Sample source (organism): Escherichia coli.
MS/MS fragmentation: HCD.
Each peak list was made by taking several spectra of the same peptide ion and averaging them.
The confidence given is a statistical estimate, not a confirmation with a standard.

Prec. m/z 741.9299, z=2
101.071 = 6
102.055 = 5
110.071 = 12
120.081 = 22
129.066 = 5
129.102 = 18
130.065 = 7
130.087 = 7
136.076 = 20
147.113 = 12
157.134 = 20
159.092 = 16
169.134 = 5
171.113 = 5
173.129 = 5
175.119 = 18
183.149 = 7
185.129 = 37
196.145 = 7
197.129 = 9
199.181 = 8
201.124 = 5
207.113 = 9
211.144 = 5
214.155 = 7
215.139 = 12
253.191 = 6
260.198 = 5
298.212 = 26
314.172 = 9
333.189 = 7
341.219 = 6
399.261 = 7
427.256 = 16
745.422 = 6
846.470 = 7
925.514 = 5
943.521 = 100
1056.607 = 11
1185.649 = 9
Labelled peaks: 943.521 is y9, 185.129 is b2, 298.212 is b3, 157.134 is a2, 175.119 is y1, 427.256 is b4, 1056.607 is y10, 314.172 is internal IEA, 1185.649 is y11, 183.149 is internal IP-CO, 846.470 is y8, 399.261 is a4, 333.189 is y3, 745.422 is y7, 211.144 is internal IP, 925.514 is y9-H2O, 171.113 is internal GL, 102.055 is imm. E
Potential peptides:
  ALLEIPTGLIEASR (confidence 99%)
Calculated mass: 1481.8453 Da
From protein: D-methionine transport system permease protein MetI (metI, P31547)
Taxon: Escherichia coli